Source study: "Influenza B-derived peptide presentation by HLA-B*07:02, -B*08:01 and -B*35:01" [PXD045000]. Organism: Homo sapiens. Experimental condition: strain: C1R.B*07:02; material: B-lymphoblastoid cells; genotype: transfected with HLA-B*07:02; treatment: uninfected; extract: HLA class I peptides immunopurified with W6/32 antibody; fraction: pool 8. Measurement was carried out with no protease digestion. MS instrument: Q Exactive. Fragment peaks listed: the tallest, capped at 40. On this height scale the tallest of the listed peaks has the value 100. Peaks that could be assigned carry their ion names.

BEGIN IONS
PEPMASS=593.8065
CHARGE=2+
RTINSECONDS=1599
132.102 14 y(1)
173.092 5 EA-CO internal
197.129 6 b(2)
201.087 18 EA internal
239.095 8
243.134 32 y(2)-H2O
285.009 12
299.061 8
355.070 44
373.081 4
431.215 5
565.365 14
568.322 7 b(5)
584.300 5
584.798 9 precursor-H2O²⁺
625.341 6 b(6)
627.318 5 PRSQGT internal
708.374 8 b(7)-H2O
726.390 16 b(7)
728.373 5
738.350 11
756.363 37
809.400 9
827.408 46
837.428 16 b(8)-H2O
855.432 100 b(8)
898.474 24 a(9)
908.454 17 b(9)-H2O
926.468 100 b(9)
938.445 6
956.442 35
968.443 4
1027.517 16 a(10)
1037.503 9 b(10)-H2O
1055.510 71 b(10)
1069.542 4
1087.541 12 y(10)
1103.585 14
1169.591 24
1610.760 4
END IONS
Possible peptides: {"VPRSQGTEAEL": "99%"}
Elemental formula: C49H83N15O19 | Precursor mass error: -0.4 ppm | From protein: Ankyrin repeat and LEM domain-containing protein 1 (ANKLE1, Q8NAG6) | Position in protein: 261-271 | Order taken from the database: R3-Q5